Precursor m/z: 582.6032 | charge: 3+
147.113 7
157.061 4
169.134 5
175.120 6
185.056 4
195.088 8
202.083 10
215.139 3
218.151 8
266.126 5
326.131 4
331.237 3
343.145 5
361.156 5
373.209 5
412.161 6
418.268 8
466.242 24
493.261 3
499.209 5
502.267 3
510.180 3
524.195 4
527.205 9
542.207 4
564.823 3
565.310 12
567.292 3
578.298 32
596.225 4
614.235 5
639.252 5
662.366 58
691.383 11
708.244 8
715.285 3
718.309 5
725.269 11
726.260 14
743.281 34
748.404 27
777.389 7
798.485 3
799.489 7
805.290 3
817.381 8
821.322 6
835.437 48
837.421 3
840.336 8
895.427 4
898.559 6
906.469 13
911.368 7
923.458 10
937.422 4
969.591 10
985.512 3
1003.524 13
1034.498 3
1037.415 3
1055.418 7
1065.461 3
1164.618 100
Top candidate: SNMGHSEPASGLC(cam)SIAK (prob. 90%); SNMGHSEPASGLC(cam)SLAK (prob. 5%)
These differ only by I and L, which have the same mass.
PTMs: carbamidomethylation on C13 | Error: +0.3 ppm | Share of listed intensity explained: 50% | Cleavages seen: 13 of 16 | Residues whose order the peaks leave open: S1-N2, M3-H5
Peak annotations, assuming the first:
y1: 147.113
b2-NH3: 185.056
int GH: 195.088
b2: 202.083
y2: 218.151
int MGH: 326.131
y3: 331.237
int LC(cam)S-H2O: 343.145
int LC(cam)S: 361.156
b8-NH3²⁺: 412.161
y4: 418.268
y10-H2O²⁺: 493.261
a5: 499.209
y10²⁺: 502.267
b5-NH3: 510.180
b5: 527.205
y5: 578.298
b6-H2O: 596.225
b6: 614.235
y6: 691.383
a7: 715.285
b7-H2O: 725.269
b7-NH3: 726.260
b7: 743.281
y7: 748.404
y8: 835.437
b8: 840.336
y9: 906.469
b9: 911.368
y10-H2O: 985.512
y10: 1003.524
b11-H2O: 1037.415
b11: 1055.418
Likely co-fragmented peptide: C(cam)NEDSTTC(cam)DPVGYAR, 3+, precursor 582.24. Ions: y1 175.120, y4 466.242, y5 565.310, y6 662.366, y7 777.389, y8 937.422

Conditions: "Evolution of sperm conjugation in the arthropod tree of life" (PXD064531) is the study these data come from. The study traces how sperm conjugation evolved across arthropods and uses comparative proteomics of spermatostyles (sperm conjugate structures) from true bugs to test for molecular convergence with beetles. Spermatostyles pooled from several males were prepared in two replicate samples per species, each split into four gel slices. Recorded for this sample: organism: Cuerna striata; material: spermatostyles (pooled from several males); extract: SDS-PAGE gel slice, in-gel tryptic digest; fraction: gel slice 2. Peptides were produced with trypsin as the protease. Instrument used: Orbitrap Fusion Lumos.